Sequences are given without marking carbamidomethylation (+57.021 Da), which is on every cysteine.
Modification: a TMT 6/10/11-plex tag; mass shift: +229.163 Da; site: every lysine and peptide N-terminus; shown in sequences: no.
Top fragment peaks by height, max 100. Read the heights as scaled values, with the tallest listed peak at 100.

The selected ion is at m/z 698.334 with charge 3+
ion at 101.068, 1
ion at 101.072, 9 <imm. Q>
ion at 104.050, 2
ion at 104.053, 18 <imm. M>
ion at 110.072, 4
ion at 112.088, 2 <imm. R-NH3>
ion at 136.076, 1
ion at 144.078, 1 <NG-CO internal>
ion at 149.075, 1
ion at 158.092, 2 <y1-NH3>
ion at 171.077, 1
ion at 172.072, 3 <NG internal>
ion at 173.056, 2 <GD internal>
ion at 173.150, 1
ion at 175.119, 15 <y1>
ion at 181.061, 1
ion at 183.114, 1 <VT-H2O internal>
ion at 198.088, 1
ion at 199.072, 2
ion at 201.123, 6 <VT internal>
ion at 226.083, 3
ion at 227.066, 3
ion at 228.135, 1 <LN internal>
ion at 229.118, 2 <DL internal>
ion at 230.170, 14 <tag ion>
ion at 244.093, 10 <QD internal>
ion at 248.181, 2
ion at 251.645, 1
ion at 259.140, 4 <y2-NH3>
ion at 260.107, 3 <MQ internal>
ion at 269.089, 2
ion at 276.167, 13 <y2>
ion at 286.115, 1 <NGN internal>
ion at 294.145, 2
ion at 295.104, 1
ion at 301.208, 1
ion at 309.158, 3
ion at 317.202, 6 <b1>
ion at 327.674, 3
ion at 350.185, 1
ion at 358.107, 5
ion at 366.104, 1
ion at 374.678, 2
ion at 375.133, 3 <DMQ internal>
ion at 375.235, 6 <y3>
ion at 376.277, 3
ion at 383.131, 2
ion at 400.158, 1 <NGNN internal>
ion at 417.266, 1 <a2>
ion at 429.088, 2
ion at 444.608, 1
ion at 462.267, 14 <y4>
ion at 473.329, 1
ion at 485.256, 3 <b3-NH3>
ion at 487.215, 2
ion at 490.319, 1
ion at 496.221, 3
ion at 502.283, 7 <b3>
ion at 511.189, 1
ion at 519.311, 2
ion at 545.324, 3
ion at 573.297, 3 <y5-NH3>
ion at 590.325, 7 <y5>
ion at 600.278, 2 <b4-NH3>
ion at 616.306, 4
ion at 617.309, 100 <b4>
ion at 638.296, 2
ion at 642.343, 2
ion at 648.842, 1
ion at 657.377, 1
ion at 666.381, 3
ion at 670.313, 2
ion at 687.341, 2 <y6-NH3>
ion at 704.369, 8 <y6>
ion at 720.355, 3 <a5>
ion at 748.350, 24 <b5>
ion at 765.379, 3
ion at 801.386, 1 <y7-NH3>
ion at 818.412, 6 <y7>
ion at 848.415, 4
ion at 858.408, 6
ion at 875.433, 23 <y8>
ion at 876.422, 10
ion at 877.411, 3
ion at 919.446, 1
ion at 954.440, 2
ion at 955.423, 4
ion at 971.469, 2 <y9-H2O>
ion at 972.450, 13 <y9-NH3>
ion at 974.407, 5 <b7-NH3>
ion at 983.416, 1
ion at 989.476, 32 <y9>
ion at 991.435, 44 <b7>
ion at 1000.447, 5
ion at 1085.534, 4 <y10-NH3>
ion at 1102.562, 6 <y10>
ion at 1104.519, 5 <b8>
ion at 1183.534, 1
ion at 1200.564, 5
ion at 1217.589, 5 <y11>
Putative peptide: SQGDMQDLNGNNQSVTR
Chance of being right: 0.99
Chemical formula: C79[13C]4H138N27[15N]O33S | Calculated monoisotopic mass: 2091.9806 Da | Matched intensity: 77% | Bonds covered: 15 of 16 | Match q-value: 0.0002 | Measured neutral mass: 2091.980 Da

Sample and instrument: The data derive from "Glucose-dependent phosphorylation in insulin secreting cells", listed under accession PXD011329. The biological material was derived from Rattus norvegicus. Sample details: strain: INS-1E; material: cell lysate; medium: Krebs-Ringer bicarbonate HEPES buffer; extract: TiO2 phosphopeptide-enriched; multiplexed conditions: high glucose 16.7 mM and low glucose 2.5 mM at 5, 30 and 60 min. Protein cleavage by trypsin. The spectra were recorded on LTQ Orbitrap Elite.